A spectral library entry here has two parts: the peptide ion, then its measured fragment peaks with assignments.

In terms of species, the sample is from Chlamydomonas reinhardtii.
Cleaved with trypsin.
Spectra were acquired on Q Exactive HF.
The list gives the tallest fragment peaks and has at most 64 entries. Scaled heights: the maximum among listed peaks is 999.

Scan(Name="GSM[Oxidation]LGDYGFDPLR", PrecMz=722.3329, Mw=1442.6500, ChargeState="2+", mz=[920.528,1039.479,1152.572,867.439,385.255,667.410,880.520,596.352,704.361,566.330,809.490,738.452,769.376,757.351,559.279,637.369,424.255,670.339,517.279,495.291,217.135,353.218,382.208,375.200,303.519,240.135,292.097,175.119,396.264,136.076,129.102,410.718,487.323,311.170,272.173,274.087,355.779,120.081,245.134,212.102,293.218,316.168,258.107,215.140,233.132,171.112,214.116,173.092,210.024,201.088,110.072,197.129,159.091,281.196,130.086], intensity=[999,859,679,387,283,216,211,191,185,183,162,124,117,115,106,98,93,87,67,66,64,62,60,54,42,42,42,41,39,37,33,33,32,32,32,30,29,27,26,25,24,23,23,21,19,18,18,15,14,13,13,13,12,12,11], ion=["","y9","y10","y7","y3","","","","y6","","","","","","","","","","","","","","","","","","b3","y1","","imm Y","","","","","","b3-H2O","","imm F","","","","","","","","int. LG","","","","","","","","",""])
Confidence: 99%